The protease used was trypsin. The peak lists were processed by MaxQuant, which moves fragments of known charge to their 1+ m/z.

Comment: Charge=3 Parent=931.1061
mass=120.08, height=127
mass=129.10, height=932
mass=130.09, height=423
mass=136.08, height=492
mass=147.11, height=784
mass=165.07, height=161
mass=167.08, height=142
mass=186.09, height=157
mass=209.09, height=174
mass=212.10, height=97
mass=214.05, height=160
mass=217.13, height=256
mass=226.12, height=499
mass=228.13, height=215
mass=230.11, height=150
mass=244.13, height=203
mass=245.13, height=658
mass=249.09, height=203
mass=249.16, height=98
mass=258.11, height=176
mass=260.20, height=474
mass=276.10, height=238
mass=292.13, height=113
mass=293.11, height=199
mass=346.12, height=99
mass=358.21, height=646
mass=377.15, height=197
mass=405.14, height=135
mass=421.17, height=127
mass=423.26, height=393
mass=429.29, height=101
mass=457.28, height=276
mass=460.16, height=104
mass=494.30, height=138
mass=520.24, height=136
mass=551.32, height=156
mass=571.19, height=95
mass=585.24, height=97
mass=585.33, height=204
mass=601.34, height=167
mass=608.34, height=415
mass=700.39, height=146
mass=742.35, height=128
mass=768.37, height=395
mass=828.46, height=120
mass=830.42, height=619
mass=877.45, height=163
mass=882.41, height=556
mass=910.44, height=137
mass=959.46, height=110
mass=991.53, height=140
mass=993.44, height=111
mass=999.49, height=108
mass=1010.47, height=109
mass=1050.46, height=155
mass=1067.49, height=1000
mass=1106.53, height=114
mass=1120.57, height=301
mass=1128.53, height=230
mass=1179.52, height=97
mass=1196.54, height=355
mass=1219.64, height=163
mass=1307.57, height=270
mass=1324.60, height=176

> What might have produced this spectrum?
DKPFIVQYEVTM[Oxidation]QEGQNC[Carbamidomethyl]GGAYIK
ID confidence: 0.99

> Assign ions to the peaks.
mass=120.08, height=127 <imm(F)>
mass=129.10, height=932 <y1-H2O>
mass=130.09, height=423 <y1-NH3>
mass=136.08, height=492 <imm(Y)>
mass=147.11, height=784 <y1>
mass=165.07, height=161 <?>
mass=167.08, height=142 <?>
mass=186.09, height=157 <int. GQ>
mass=209.09, height=174 <?>
mass=212.10, height=97 <?>
mass=214.05, height=160 <?>
mass=217.13, height=256 <int. PF-CO>
mass=226.12, height=499 <b2-H2O>
mass=228.13, height=215 <int. VQ>
mass=230.11, height=150 <int. QE-CO>
mass=244.13, height=203 <b2>
mass=245.13, height=658 <int. PF>
mass=249.09, height=203 <int. TM[Oxidation]>
mass=249.16, height=98 <?>
mass=258.11, height=176 <int. QE>
mass=260.20, height=474 <y2>
mass=276.10, height=238 <int. M[Oxidation]Q>
mass=292.13, height=113 <int. QY>
mass=293.11, height=199 <int. YE>
mass=346.12, height=99 <int. C[Carbamidomethyl]GGA>
mass=358.21, height=646 <int. PFI>
mass=377.15, height=197 <int. TM[Oxidation]Q>
mass=405.14, height=135 <int. M[Oxidation]QE>
mass=421.17, height=127 <int. QYE>
mass=423.26, height=393 <y3>
mass=429.29, height=101 <?>
mass=457.28, height=276 <int. PFIV>
mass=460.16, height=104 <int. GQNC[Carbamidomethyl]>
mass=494.30, height=138 <y4>
mass=520.24, height=136 <int. VQYE>
mass=551.32, height=156 <y5>
mass=571.19, height=95 <?>
mass=585.24, height=97 <?>
mass=585.33, height=204 <?>
mass=601.34, height=167 <b5>
mass=608.34, height=415 <y6>
mass=700.39, height=146 <?>
mass=742.35, height=128 <?>
mass=768.37, height=395 <y7>
mass=828.46, height=120 <b7>
mass=830.42, height=619 <?>
mass=877.45, height=163 <?>
mass=882.41, height=556 <y8>
mass=910.44, height=137 <?>
mass=959.46, height=110 <?>
mass=991.53, height=140 <b8>
mass=993.44, height=111 <y9-NH3>
mass=999.49, height=108 <?>
mass=1010.47, height=109 <y9>
mass=1050.46, height=155 <y10-NH3>
mass=1067.49, height=1000 <y10>
mass=1106.53, height=114 <?>
mass=1120.57, height=301 <b9>
mass=1128.53, height=230 <?>
mass=1179.52, height=97 <y11-NH3>
mass=1196.54, height=355 <y11>
mass=1219.64, height=163 <b10>
mass=1307.57, height=270 <y12-NH3>
mass=1324.60, height=176 <y12>

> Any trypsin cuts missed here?
No missed sites.

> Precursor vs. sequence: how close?
Since the calculated m/z is 931.1070, the error works out to -1.0 ppm.